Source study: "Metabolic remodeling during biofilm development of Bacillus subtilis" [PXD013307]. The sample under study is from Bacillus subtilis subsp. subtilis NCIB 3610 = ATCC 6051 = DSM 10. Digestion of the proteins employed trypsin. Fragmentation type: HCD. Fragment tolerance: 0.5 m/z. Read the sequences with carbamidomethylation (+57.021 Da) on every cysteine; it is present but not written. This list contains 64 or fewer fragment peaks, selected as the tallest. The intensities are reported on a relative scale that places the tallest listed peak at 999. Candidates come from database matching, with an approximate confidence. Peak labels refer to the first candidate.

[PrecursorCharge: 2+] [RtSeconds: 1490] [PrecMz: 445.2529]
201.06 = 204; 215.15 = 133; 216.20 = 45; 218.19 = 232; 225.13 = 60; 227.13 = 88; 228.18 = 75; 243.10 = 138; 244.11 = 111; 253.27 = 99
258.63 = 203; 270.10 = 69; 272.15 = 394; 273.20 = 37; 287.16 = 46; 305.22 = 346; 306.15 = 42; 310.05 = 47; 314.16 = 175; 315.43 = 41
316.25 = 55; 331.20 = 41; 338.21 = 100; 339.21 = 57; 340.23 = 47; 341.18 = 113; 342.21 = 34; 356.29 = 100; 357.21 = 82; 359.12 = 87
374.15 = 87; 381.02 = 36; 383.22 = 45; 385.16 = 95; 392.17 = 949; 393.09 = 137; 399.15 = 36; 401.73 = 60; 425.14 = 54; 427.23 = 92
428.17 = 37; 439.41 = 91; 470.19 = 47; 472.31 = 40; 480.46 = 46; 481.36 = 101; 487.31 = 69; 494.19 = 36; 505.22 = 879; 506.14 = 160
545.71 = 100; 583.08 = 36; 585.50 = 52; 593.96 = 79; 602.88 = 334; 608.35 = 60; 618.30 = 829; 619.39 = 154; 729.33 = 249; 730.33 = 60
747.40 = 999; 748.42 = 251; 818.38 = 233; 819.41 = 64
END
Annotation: 747.40 (y_7), 392.17 (y_4), 505.22 (y_5), 618.30 (y_6), 272.15 (b_3), 305.22 (y_3), 748.42 (y_7 isotope), 818.38 (y_8), 218.19 (y_2), 201.06 (y_2-NH3), 506.14 (y_5 isotope), 619.39 (y_6 isotope), 393.09 (y_4 isotope), 253.27 (y_5^2), 385.16 (b_4), 374.15 (y_4-H2O or y_7^2), 487.31 (y_5-H2O), 819.41 (y_8 isotope), 287.16 (y_3-H2O)
What it could be:
#1 AAELLSSAK (confidence 99%)
Formula: C38H68N10O14
Theoretical neutral mass: 888.4916 Da
Mass error: -0.4 ppm
Matched intensity: 63%
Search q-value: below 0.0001
From protein: Isochorismate synthase DhbC (dhbC, P45744)
Species: Bacillus subtilis
Order not fixed by the main ion series: A8-K9